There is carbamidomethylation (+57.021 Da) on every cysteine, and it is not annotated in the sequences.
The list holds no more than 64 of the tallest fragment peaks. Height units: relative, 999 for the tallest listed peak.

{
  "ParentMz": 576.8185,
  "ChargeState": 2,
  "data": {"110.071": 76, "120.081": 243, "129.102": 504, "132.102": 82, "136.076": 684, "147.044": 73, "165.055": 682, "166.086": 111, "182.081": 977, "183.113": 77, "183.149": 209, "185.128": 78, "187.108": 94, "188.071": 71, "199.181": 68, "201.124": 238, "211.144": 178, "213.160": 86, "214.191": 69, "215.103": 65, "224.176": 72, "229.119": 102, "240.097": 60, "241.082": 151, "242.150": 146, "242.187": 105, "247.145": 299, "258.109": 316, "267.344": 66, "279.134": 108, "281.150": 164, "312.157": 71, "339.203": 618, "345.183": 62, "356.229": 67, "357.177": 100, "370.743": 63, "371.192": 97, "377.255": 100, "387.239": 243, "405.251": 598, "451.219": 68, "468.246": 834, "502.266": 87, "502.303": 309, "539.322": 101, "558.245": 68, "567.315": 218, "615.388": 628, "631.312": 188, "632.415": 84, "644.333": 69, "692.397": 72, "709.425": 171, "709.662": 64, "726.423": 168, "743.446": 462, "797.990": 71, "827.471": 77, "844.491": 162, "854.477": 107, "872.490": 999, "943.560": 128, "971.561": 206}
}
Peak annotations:
182.081: y1
281.150: y2
242.187: b2
405.251: b3
502.303: b4
615.388: b5
743.446: b6
872.490: b7
971.561: b8
224.176: b2-H2O
387.239: b3-H2O
726.423: b6-NH3
854.477: b7-H2O
214.191: a2
377.255: a3
844.491: a7
943.560: a8
183.149: internal-PL-CO
201.124: internal-EV-CO
211.144: internal-PL
229.119: internal-EV
240.097: internal-QE-H2O
242.150: internal-LQ
258.109: internal-QE
339.203: internal-PLQ
357.177: internal-QEV
371.192: internal-LQE
468.246: internal-PLQE
502.266: internal-YPLQ
567.315: internal-PLQEV
136.076: immonium Y
Proposed peptide: KLYPLQEVY
Confidence: 99%
Mods: none | Theoretical neutral mass: 1151.6227 Da | Species: Caenorhabditis elegans | Neutral mass: 1151.622 Da | Termini: one end was not made by the enzyme | Order taken from the database: K1-L2

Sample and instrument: Source organism: Caenorhabditis elegans. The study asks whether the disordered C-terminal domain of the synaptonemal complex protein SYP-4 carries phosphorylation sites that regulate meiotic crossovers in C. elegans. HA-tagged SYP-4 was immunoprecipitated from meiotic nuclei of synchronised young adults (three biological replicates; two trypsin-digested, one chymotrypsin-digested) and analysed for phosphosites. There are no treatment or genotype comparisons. Conditions of this sample: strain: syp-4::ha(ie29); gfp::cosa-1(meIs8); genotype: HA-tagged SYP-4, GFP-tagged COSA-1; material: meiotic nuclei from germline; time: young adult (48 hours after L1); medium: peptone-enriched nematode growth medium with E. coli OP50; treatment: bait: anti-HA antibody (SYP-4::HA); extract: anti-HA immunoprecipitation, in-gel digestion. The proteins were cleaved with chymotrypsin.